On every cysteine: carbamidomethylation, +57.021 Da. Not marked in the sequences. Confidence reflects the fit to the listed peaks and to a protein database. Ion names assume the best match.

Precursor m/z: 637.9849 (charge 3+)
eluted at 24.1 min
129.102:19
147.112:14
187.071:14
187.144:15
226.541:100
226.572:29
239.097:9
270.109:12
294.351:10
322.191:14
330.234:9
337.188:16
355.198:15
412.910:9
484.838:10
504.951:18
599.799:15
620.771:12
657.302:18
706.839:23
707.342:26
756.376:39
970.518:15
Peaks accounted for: 147.112 -> y1 +K | 599.799 -> y11++ | 657.302 -> y12++ +D | 706.839 -> y13++ +V | 756.376 -> y14++ +V | 187.071 -> b2 +EG | 129.102 -> y1-H2O | 270.109 -> b3-H2O | 707.342 -> y13++ iso1
Leading candidate: EGTIVVDHDDGVRDGVTK 0.90
Chemical formula: C79H130N24O31
Calculated mass: 1910.9334 Da
Share of listed intensity explained: 39%
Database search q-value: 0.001
Residues whose order the peaks leave open: E1-G2, T3-I4, H8-T17

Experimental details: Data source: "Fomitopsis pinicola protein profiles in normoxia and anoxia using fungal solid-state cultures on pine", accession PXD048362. The analysed material came from Fomitopsis pinicola. Peptides were produced with trypsin as the protease. For these measurements the instrument was Orbitrap Exploris 480.